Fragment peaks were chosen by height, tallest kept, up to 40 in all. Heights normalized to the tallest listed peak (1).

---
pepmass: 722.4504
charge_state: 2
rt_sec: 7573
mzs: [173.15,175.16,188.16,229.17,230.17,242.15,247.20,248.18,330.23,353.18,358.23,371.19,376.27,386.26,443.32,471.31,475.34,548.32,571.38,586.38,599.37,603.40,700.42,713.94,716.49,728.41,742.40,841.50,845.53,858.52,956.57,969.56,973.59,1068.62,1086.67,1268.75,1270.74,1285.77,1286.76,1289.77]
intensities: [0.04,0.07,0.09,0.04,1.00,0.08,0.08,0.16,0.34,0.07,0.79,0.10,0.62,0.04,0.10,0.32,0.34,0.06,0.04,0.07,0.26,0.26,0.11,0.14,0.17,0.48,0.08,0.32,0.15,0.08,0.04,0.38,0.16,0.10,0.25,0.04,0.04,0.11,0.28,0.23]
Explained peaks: 376.27 [y(1) +K[TMT6plex]]; 475.34 [y(2) +V]; 603.40 [y(3) +Q]; 716.49 [y(4) +L]; 845.53 [y(5) +E]; 973.59 [y(6) +Q]; 1086.67 [y(7) +L]; 358.23 [b(1) +[TMT6plex]-Q]; 471.31 [b(2) +L]; 599.37 [b(3) +Q]; 728.41 [b(4) +E]; 841.50 [b(5) +L]; 969.56 [b(6) +Q]; 1068.62 [b(7) +V]; 586.38 [y(3)-NH3]; 956.57 [y(6)-NH3]; 330.23 [a(1)]; 443.32 [a(2)]; 571.38 [a(3)]; 700.42 [a(4)]; 713.94 [p-NH3^2+]; 242.15 [internal LQ]; 353.18 [internal LQE-H2O]; 371.19 [internal LQE]; 230.17 [intact tag]
Matches:
1. [TMT6plex]-QLQELQVK[TMT6plex] | 99%
Modifications: a TMT 6/10/11-plex tag on the N-terminus and a TMT 6/10/11-plex tag on K8; Molecular formula: C59[13C]8H116N14[15N]2O18; Precursor mass error: -0.0 ppm; Intensity explained: 82%; Cleavages seen: 7 of 7; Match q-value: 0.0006; Protein's organism: Homo sapiens; Precursor neutral mass: 1442.886 Da; Termini: one end was not made by the enzyme; Order not shown by the fragments: none

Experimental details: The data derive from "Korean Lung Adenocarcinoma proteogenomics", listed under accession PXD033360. The sample comes from Homo sapiens. The peptides come from proteins digested with trypsin. MS instrument: Q Exactive | fragmentation: HCD.